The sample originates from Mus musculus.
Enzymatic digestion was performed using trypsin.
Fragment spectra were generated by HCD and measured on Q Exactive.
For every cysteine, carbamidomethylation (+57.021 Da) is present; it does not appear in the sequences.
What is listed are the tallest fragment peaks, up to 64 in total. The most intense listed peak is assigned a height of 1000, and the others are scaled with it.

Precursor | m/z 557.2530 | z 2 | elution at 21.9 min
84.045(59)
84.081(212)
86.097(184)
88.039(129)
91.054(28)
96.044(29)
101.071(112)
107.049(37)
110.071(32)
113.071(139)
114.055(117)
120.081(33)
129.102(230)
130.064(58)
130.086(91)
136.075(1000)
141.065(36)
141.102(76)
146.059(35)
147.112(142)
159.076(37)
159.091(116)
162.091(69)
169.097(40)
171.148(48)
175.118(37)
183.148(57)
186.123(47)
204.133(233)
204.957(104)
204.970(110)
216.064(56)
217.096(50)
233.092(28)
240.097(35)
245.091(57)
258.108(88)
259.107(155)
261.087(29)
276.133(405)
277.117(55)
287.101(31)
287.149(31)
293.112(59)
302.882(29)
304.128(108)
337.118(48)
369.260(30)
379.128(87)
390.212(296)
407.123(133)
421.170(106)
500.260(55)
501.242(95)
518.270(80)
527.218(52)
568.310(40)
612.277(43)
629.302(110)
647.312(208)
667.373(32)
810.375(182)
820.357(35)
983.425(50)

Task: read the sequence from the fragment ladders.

Given a precursor m/z of 557.2530 and a charge of 2+, the neutral mass equals 1112.491 Da.

The y ions, taken from the C-terminus, build up from water plus a proton (19.018):
y1 147.112: +128.094 = K
y2 204.133: +57.021 = G
y3 390.212: +186.079 = W
y4 518.270: +128.058 = Q
y5 647.312: +129.042 = E
y6 810.375: +163.063 = Y
From the last y ion to the intact peptide (MH+): 303.12 = a gap, perhaps M(+15.99) + R

Start at 1.007 (a proton) and follow the b series from the N-terminus:
b1 141.065: +140.058 = N with the terminal +26.02
b2 304.128: +163.063 = Y

This spectrum was matched to (+26)-NYYEQWGK, which has a computed mass of 1112.493 Da.

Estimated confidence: fairly confident, 85%
Ions assigned: {"84.045": "immonium E-H2O", "84.081": "immonium K-NH3", "101.071": "immonium Q", "113.071": "a1", "129.102": "y1-H2O", "130.086": "y1-NH3", "136.075": "immonium Y", "141.065": "b1", "147.112": "y1", "159.091": "immonium W", "186.123": "y2-H2O", "204.133": "y2", "240.097": "internal-EQ-H2O", "258.108": "internal-EQ", "276.133": "a2", "287.101": "b2-NH3", "293.112": "internal-YE", "304.128": "b2", "390.212": "y3", "421.170": "internal-YEQ", "500.260": "y4-H2O", "501.242": "y4-NH3", "518.270": "y4", "629.302": "y5-H2O", "647.312": "y5", "810.375": "y6"}